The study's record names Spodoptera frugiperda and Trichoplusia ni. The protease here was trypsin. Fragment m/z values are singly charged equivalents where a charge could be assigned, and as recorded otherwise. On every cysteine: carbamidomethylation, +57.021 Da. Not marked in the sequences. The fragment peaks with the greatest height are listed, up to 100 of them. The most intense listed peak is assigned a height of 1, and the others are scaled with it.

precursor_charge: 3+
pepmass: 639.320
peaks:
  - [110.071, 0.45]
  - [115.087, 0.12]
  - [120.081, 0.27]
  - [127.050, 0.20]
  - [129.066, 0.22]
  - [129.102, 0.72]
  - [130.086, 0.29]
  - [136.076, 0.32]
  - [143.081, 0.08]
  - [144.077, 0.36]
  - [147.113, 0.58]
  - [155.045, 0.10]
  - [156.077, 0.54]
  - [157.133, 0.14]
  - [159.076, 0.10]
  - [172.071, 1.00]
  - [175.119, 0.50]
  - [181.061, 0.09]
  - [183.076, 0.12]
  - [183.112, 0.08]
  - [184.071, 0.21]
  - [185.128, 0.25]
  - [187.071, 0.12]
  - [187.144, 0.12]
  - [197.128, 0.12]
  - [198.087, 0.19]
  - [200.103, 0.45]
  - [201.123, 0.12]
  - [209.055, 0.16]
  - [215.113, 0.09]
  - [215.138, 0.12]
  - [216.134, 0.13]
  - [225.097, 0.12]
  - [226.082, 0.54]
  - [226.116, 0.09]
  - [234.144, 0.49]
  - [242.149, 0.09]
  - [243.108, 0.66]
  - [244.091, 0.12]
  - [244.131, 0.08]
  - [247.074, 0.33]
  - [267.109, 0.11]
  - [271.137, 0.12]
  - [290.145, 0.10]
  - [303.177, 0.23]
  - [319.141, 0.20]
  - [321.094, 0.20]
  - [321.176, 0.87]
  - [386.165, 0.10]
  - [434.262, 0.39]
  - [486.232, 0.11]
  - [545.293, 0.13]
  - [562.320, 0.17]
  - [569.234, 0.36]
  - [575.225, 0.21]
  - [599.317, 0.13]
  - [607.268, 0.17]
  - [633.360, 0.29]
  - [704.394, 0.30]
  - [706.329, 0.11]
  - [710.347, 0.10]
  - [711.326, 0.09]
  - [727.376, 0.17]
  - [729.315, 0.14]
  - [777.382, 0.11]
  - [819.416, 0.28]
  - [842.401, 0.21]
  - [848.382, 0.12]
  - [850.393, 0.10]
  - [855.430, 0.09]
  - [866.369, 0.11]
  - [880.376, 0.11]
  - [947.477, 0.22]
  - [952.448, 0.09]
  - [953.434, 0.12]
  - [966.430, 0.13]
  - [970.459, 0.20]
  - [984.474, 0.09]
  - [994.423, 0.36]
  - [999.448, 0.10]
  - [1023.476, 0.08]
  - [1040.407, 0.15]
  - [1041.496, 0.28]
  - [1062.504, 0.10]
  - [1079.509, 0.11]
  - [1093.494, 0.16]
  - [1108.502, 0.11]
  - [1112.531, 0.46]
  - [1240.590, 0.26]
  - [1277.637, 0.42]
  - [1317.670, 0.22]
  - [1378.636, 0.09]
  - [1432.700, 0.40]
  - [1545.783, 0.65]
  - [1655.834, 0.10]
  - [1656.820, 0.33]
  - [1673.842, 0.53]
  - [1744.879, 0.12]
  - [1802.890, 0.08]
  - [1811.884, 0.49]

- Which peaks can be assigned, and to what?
  b2 172.071; y3 321.176; y1-18 129.102; b3 243.108; y15 1545.783; y1 147.113; b3-17 226.082; y16 1673.842; y2 234.144; internal AQ 200.103; y14 1432.700; y4 434.262; a2 144.077; y16-17 1656.820; y7 704.394; y6 633.360; y1-17 130.086; y8 819.416; y10 947.477; internal GA 129.066; y13 1317.670; y5 562.320; y2-18 216.134; y5-17 545.293; internal AA-28 115.087; internal AAQ 271.137; internal AD 187.071; y17 1744.879; internal IS 201.123; internal DGA 244.091; b3-18 225.097; internal DRVD 486.232; b2-17 155.045; y16-18 1655.834; y11 1062.504; internal DAAQ 386.165; internal AD-28 159.076; a3 215.113; internal QI 242.149; b9-17 952.448; internal AA 143.081; internal IS-18 183.112

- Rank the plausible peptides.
  NGAQIDRVDGADAAQISSK
Confidence in the match: secure

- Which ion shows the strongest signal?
  For m/z 172.071, the assignment is b2: the first 2 residues (NG), charge 1+.

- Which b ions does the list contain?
  b2 and b3.

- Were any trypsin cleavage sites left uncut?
  The peptide has 1, after R7.